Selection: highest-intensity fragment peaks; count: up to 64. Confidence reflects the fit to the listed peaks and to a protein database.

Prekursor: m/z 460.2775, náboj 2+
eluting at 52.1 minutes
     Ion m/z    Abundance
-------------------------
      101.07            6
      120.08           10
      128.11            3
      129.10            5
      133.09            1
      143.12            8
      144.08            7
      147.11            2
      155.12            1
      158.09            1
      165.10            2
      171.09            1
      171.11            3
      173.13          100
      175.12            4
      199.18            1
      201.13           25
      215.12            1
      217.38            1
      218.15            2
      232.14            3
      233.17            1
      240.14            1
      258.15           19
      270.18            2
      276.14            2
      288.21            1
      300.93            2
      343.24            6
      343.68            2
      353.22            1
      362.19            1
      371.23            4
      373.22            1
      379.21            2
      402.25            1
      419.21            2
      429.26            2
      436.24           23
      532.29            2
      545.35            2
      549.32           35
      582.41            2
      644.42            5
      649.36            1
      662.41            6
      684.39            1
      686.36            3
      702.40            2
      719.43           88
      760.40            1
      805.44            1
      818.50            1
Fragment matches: 175.12 y1, 232.14 y2, 379.21 y3, 436.24 y4, 549.32 y5, 662.41 y6, 719.43 y7, 818.50 y8, 201.13 b2, 258.15 b3, 371.23 b4, 158.09 y1-NH3, 215.12 y2-NH3, 362.19 y3-NH3, 419.21 y4-NH3, 532.29 y5-NH3, 702.40 y7-NH3, 240.14 b3-H2O, 353.22 b4-H2O, 173.13 a2, 343.24 a4, 143.12 int(GI-CO), 171.11 int(GI), 270.18 int(VGI), 120.08 imm. F
Peptide call: TVGILGFGR
ID confidence: very high, 99%
Also possible: -
Modifications: none; Formula: C42H70N12O11; Theoretical neutral mass: 918.5287 Da; Bond coverage: 8 of 8; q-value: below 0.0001; Precursor neutral mass: 918.540 Da; Order not shown by the fragments: none

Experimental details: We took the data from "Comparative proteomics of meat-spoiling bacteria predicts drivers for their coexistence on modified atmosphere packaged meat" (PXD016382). Sample conditions: material: bacterial cells; medium: meat simulation medium; time: exponential growth phase. Digestion enzyme: trypsin. Which instrument and fragmentation? Q Exactive HF-X and HCD.